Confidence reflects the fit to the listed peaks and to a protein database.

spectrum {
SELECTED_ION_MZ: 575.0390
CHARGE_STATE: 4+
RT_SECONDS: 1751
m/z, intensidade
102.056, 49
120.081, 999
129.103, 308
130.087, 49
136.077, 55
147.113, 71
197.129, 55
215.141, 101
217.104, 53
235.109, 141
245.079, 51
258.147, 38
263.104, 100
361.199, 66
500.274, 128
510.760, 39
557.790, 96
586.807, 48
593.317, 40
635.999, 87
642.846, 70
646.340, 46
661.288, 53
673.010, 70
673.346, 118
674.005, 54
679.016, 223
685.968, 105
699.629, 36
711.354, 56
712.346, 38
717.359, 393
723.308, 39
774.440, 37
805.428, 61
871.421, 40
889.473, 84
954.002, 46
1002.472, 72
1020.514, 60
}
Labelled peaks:
mz,ion
147.113,y1 +K
646.340,y5
774.440,y6 +K
889.473,y7 +D
1020.514,y8 +M
510.760,y8++
635.999,y15+++
679.016,y16+++ +E
717.359,y17+++ +D
263.104,b2 +FD
129.103,y1-H2O
130.087,y1-NH3
258.147,y2-NH3
500.274,y4-NH3
235.109,a2
245.079,DE internal
102.056,immonium E
120.081,immonium F
Peptide call: FDEELDRLMKMDKEELQK
How sure: fairly confident
Competing matches: -
Molecular formula: C98H161N25O34S2
Precursor mass error: +8.2 ppm
Bond coverage: 8 of 17
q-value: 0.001

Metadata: This one is from Desulfofundulus sp. TPOSR. Conditions of this sample: strain: TPOSR (DSM 110707); genome: GCF_011393055.1; material: cells; treatment: methanol (20 mM) as electron donor; time: mid-exponential phase. Protein digestion was performed with trypsin. Data were collected with HCD fragmentation on Orbitrap Exploris 480.